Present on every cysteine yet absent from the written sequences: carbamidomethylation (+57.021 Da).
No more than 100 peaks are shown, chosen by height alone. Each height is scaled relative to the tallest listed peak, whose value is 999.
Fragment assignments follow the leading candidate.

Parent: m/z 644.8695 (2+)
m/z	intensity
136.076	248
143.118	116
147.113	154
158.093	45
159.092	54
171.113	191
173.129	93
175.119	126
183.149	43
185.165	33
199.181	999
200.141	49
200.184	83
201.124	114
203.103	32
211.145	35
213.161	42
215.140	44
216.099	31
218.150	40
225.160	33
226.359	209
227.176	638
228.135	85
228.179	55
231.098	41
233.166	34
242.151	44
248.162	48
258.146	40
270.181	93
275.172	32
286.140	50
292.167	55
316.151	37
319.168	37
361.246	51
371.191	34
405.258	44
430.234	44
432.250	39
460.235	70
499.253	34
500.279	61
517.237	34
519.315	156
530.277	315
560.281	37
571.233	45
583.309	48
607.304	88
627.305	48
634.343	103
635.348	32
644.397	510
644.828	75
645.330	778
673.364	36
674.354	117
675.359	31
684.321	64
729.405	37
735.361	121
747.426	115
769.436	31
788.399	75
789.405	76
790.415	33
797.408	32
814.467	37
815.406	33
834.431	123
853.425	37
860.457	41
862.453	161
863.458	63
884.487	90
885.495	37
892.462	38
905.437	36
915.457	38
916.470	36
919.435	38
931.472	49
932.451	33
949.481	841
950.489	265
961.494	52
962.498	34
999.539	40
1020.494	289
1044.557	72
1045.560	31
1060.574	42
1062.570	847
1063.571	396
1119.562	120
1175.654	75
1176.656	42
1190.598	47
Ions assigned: 147.11 y1, 248.16 y2, 361.25 y3, 519.32 y5, 634.34 y6, 747.43 y7, 862.45 y8, 949.48 y9, 1062.57 y10, 1175.65 y11, 227.18 b2, 931.47 y9-H2O, 932.45 y9-NH3, 1044.56 y10-H2O, 199.18 a2, 173.13 internal IS-CO, 201.12 internal IS, 215.14 internal TI, 286.14 internal IDG, 316.15 internal ISD, 200.18 a2 iso1, 228.18 b2 iso1, 635.35 y6 iso1, 863.46 y8 iso1, 950.49 y9 iso1, 1045.56 y10-H2O iso1, 1063.57 y10 iso1, 1176.66 y11 iso1
Match: IIISDIDGTITK
How sure: 99%
Alternative assignments: n/a
PTMs: none
Chemical formula: C57H101N13O20
Calculated mass: 1287.7286 Da
From protein: Phosphatidate phosphatase LPIN2 (LPIN2, Q92539)
Protein's organism: Homo sapiens
Stretches of unproven order: G8-T9

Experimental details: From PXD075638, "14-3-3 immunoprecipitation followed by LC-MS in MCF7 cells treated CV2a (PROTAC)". Sample: Homo sapiens. Experimental condition: strain: MCF7; material: cells; extract: pan-14-3-3 immunoprecipitation. Digestion was done with trypsin. The measurements used Orbitrap Exploris 480 as the mass spectrometer and HCD for fragmentation.